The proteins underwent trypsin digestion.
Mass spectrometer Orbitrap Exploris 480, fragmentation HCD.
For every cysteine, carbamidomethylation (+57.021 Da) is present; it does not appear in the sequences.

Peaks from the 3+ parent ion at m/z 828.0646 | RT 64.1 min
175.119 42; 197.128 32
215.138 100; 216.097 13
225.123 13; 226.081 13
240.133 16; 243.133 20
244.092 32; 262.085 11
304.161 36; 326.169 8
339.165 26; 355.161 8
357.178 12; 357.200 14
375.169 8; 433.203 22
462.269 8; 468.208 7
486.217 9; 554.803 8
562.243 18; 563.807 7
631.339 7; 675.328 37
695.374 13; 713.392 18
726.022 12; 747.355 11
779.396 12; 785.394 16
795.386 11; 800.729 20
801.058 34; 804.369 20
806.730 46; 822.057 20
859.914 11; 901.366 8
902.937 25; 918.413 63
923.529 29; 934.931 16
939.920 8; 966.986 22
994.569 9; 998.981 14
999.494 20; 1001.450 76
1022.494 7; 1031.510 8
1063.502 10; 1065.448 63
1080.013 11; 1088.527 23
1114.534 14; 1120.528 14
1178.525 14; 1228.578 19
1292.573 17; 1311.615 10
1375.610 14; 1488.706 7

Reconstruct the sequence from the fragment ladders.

The precursor is at m/z 828.0646, its charge is 3+, and its neutral mass is 2481.172 Da.

Start at 19.018 (water plus a proton) and follow the y series from the C-terminus:
y1 175.119: +156.101 = R
y2 304.161: +129.042 = E
y3 433.203: +129.042 = E
y4 562.243: +129.040 = E
y5 675.328: +113.085 = L/I
y6 804.369: +129.041 = E
y7 918.413: +114.044 = N
y8 1065.448: +147.035 = M(+15.99)
y9 1178.525: +113.077 = L/I
y10 1292.573: +114.048 = N
From the end of the y ladder to the whole peptide (MH+): 1189.61 = an unassigned stretch

b ladder as read from the N-terminus, with a proton (1.007) as the base:
b2 243.133: +242.126 = a mass that would fit E + L/I, or K + N
b3 357.178: +114.045 = N
b4 486.217: +129.039 = E

Joining the ladders at b 486.217 and y 1292.573: 704.40 = an unassigned stretch

What the steps support is <242.126>NE<704.40>NLM[+15.9949]NELEEER; they leave the rest open. L = Leu or Ile.

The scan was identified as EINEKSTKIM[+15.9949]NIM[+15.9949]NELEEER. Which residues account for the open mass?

The gap of 242.126 is EI, calculated 242.127.
The gap of 704.40 is KSTKIM[+15.9949], calculated 704.389.
Whole peptide: calculated 2481.173 Da, measured 2481.172.

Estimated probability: 0.99
Interpreted peaks: y1 (175.119) | a2 (215.138) | int(NE-CO) (216.097) | b2-H2O (225.123) | int(NE-H2O) (226.081) | b2 (243.133) | int(NE) (244.092) | int(M[+15.9949]N) (262.085) | y2 (304.161) | b3-H2O (339.165) | b3 (357.178) | int(IM[+15.9949]N) (375.169) | y3 (433.203) | b4-H2O (468.208) | b4 (486.217) | y4 (562.243) | y5 (675.328) | y18³⁺ (747.355) | y6 (804.369) | p-CH4SO³⁺ (806.730) | p-H2O³⁺ (822.057) | y15-CH4SO²⁺ (902.937) | y7 (918.413) | y15²⁺ (934.931) | y16-CH4SO²⁺ (966.986) | y16²⁺ (998.981) | y8-CH4SO (1001.450) | y17-CH4SO²⁺ (1031.510) | y17²⁺ (1063.502) | y8 (1065.448) | y18-CH4SO²⁺ (1088.527) | y9-CH4SO (1114.534) | y18²⁺ (1120.528) | y9 (1178.525) | y10-CH4SO (1228.578) | y10 (1292.573) | y11-CH4SO (1375.610)